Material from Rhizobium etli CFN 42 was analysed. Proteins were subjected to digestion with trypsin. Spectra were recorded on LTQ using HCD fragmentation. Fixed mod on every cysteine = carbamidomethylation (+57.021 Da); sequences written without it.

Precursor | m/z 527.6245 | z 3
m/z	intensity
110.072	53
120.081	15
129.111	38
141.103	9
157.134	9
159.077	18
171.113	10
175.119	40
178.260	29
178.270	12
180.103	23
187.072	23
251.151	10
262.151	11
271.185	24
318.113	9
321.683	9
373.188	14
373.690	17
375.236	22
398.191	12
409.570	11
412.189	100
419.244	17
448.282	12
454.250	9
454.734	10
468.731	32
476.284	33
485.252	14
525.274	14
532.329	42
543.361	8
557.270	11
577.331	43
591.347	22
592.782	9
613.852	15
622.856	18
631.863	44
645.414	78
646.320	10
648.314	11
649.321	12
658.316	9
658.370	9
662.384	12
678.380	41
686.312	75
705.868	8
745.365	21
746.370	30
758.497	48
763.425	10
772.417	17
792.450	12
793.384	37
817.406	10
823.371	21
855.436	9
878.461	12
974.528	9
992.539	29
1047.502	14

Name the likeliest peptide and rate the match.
{"REEAAEHLLLIMR": "high"}

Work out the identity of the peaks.
immonium H: 110.07
y1: 175.12
b7 2+: 412.19
y3: 419.24
y7 2+: 448.28
b8 2+: 468.73
b9 2+: 525.27
y4: 532.33
b5: 557.27
y5: 645.41
a6: 658.32
b6: 686.31
y6: 758.50
b7: 823.37

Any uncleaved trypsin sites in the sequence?
The number of missed sites is 1: after R1.